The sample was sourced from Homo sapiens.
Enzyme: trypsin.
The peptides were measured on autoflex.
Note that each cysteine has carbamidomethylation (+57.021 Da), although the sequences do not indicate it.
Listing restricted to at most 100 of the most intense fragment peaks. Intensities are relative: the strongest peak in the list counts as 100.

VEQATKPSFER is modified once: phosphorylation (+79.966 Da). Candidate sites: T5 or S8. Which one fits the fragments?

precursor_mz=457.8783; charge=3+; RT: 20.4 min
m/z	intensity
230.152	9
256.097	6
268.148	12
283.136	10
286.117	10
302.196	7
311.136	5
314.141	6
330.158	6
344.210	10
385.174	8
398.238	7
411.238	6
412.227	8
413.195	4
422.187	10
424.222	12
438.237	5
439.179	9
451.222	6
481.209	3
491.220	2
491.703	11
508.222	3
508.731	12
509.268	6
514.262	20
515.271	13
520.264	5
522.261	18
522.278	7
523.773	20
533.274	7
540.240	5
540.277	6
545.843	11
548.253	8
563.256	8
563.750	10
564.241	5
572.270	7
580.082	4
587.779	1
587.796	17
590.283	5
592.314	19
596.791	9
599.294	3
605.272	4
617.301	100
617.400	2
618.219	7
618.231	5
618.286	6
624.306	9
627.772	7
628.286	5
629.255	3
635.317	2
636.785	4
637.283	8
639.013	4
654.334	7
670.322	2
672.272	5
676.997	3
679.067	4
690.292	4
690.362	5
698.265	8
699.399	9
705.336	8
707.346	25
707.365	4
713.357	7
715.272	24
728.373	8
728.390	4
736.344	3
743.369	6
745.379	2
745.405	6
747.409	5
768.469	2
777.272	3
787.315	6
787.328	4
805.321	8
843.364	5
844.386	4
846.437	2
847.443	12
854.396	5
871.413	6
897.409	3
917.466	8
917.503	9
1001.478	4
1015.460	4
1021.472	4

With the modification at S8, the peptide reads VEQATKPS(ph)FER. The site that agrees with y6++ at 422.187, y4+ at 618.231 and y5+ at 715.272 is S8 and not T5.

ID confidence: high
Ions assigned: 451.22: y3+, 618.23: y4+, 715.27: y5+, 843.36: y6+, 422.19: y6++, 1015.46: y8+, 508.22: y8++, 572.27: y9++, 636.79: y10++, 617.30: y5-H3PO4+, 698.27: y5-NH3+, 745.41: y6-H3PO4+, 846.44: y7-H3PO4+, 917.47: y8-H3PO4+, 563.26: y9-H2O++, 563.75: y9-NH3++, 587.80: y10-H3PO4++, 627.77: y10-H2O++, 412.23: b8-H3PO4++, 398.24: internal ATKP